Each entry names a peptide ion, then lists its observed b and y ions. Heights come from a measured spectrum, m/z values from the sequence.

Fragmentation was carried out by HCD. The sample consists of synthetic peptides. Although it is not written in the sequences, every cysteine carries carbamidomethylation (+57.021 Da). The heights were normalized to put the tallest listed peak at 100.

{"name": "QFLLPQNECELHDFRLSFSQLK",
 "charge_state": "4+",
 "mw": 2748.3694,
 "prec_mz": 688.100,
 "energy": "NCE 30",
 "ms2": [[147.1128,7.3,"y1"],[260.1969,3.4,"y2"],[276.1343,12.2,"b2"],[389.2183,15.6,"b3"],[502.3024,4.0,"b4"],[563.3244,30.7,"y9^2+"],[593.9664,2.7,"y14^3+"],[620.8379,4.2,"y10^2+"],[622.3559,1.4,"y5"],[636.9806,1.6,"y15^3+"],[674.9949,4.4,"y16^3+"],[689.3673,10.0,"y11^2+"],[717.6811,3.3,"y17^3+"],[745.9094,5.9,"y12^2+"],[750.0320,100.0,"y18^3+"],[787.7267,15.3,"y19^3+"],[788.0477,12.0,"b19^3+"],[810.4307,7.4,"y13^2+"],[825.4214,2.4,"y20^3+"],[890.4460,14.6,"y14^2+"],[954.9673,7.3,"y15^2+"],[1011.9887,17.5,"y16^2+"],[1076.0181,5.9,"y17^2+"],[1124.5444,7.5,"y18^2+"]]}

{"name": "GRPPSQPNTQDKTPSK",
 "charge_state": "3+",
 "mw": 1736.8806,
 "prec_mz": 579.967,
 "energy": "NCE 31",
 "ms2": [[147.1128,9.4,"y1"],[214.1299,29.9,"b2"],[312.1666,9.8,"b6^2+"],[331.1976,35.7,"y3"],[360.6930,9.3,"b7^2+"],[432.2453,12.4,"y4"],[452.7404,16.5,"y8^2+"],[468.2383,23.8,"b9^2+"],[495.2674,21.4,"b5"],[558.2882,66.6,"y10^2+"],[560.3402,12.6,"y5"],[623.3260,100.0,"b6"],[675.3672,15.7,"y6"],[704.3524,20.5,"b13^2+"],[762.8863,41.8,"y14^2+"],[796.3948,10.0,"b15^2+"],[803.4258,15.9,"y7"],[834.4217,13.1,"b8"],[904.4734,21.6,"y8"],[1018.5164,12.5,"y9"],[1115.5691,20.0,"y10"],[1178.5549,8.8,"b11"]]}

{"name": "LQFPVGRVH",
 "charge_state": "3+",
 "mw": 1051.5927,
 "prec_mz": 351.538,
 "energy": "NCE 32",
 "ms2": [[156.0768,29.1,"y1"],[234.6375,1.1,"y4^2+"],[242.1499,13.5,"b2"],[255.1452,6.9,"y2"],[284.1717,3.6,"y5^2+"],[332.6981,56.2,"y6^2+"],[389.2183,1.9,"b3"],[406.2323,1.6,"y7^2+"],[411.2463,5.5,"y3"],[468.2677,100.0,"y4"],[567.3362,99.8,"y5"],[664.3889,89.5,"y6"],[811.4573,1.8,"y7"]]}

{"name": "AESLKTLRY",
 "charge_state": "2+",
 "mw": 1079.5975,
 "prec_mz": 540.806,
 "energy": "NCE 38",
 "ms2": [[182.0812,2.1,"y1"],[201.0870,59.2,"b2"],[288.1190,37.0,"b3"],[338.1823,7.9,"y2"],[340.7081,13.3,"y5^2+"],[397.2502,4.5,"y6^2+"],[401.2031,0.8,"b4"],[440.7662,23.5,"y7^2+"],[450.2691,6.9,"b8^2+"],[451.2664,15.3,"y3"],[505.2875,10.1,"y8^2+"],[529.2980,0.5,"b5"],[552.3140,93.0,"y4"],[630.3457,0.7,"b6"],[680.4090,100.0,"y5"],[793.4930,27.4,"y6"],[880.5251,69.5,"y7"],[1009.5677,5.0,"y8"]]}